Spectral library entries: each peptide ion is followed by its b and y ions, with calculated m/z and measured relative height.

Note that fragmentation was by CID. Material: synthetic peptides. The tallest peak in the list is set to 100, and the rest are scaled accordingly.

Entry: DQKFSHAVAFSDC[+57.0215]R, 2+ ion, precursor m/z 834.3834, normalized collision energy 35
244.093  2 b2
335.150  72 y2
372.188  3 b3
450.177  3 y3
457.230  1 b8²⁺
463.213  1 y8²⁺
519.256  16 b4
531.743  2 y9²⁺
537.209  14 y4
566.283  1 b10²⁺
575.259  2 y10²⁺
606.288  8 b5
609.799  1 b11²⁺
648.793  4 y11²⁺
667.312  1 b12²⁺
684.277  25 y5
712.841  39 y12²⁺
743.347  17 b6
747.328  2 b13²⁺
755.314  59 y6
776.870  100 y13²⁺
814.384  21 b7
854.383  38 y7
913.453  30 b8
925.420  44 y8
984.490  17 b9
1062.479  35 y9
1131.558  20 b10
1149.511  58 y10
1218.590  9 b11
1296.579  39 y11
1333.617  60 b12
1424.674  2 y12
1493.648  2 b13

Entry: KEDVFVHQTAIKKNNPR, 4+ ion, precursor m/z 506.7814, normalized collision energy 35
175.119  6 y1
187.090  3 b3²⁺
210.122  1 y5³⁺
236.624  1 b4²⁺
258.145  4 b2
272.172  11 y2
290.515  1 y7³⁺
310.158  1 b5²⁺
314.194  1 y8³⁺
314.680  39 y5²⁺
328.503  2 b8³⁺
347.877  1 y9³⁺
362.186  5 b9³⁺
373.172  30 b3
378.727  17 y6²⁺
386.215  11 y3
390.563  3 y10³⁺
423.559  3 b11³⁺
428.222  24 b7²⁺
435.269  10 y7²⁺
466.258  5 b12³⁺
469.272  100 y12³⁺
470.788  26 y8²⁺
472.240  7 b4
492.251  22 b8²⁺
500.258  23 y4
542.775  24 b9²⁺
546.970  6 b14³⁺
551.318  94 y14³⁺
578.293  16 b10²⁺
585.341  71 y10²⁺
589.660  26 y15³⁺
617.336  48 b16³⁺
619.309  12 b5
628.353  56 y5
634.835  17 b11²⁺
653.871  52 y11²⁺
698.883  9 b12²⁺
703.405  46 y12²⁺
718.377  31 b6
756.448  13 y6
776.939  45 y13²⁺
826.473  9 y14²⁺
855.436  11 b7
869.532  4 y7
925.500  1 b16²⁺
940.569  2 y8
948.508  1 y16²⁺
983.495  1 b8
1041.616  3 y9
1084.542  1 b9
1155.579  1 b10
1169.675  1 y10
1268.663  2 b11

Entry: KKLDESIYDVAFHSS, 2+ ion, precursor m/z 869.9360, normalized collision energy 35
257.197  2 b2
330.141  7 y3
370.281  2 b3
463.206  1 y8²⁺
477.209  4 y4
485.308  16 b4
489.269  2 b8²⁺
548.246  11 y5
563.264  2 y10²⁺
596.316  4 b10²⁺
614.351  13 b5
647.315  22 y6
685.299  2 y12²⁺
701.383  5 b6
705.369  6 b12²⁺
762.342  10 y7
773.899  71 b13²⁺
805.888  42 y14²⁺
814.467  34 b7
817.415  100 b14²⁺
925.405  22 y8
977.530  10 b8
1038.489  7 y9
1092.557  34 b9
1125.521  14 y10
1191.626  27 b10
1254.564  25 y11
1262.663  21 b11
1369.591  9 y12
1409.731  37 b12
1482.675  12 y13
1546.790  1 b13
1610.770  2 y14

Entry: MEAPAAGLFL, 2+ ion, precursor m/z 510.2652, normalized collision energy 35
261.090  6 b2
279.170  57 y2
332.127  27 b3
392.254  6 y3
429.180  2 b4
449.276  49 y4
520.313  22 y5
571.254  73 b6
591.350  2 y6
628.276  7 b7
688.403  38 y7
741.360  100 b8
759.440  2 y8
888.428  42 b9
888.483  42 y9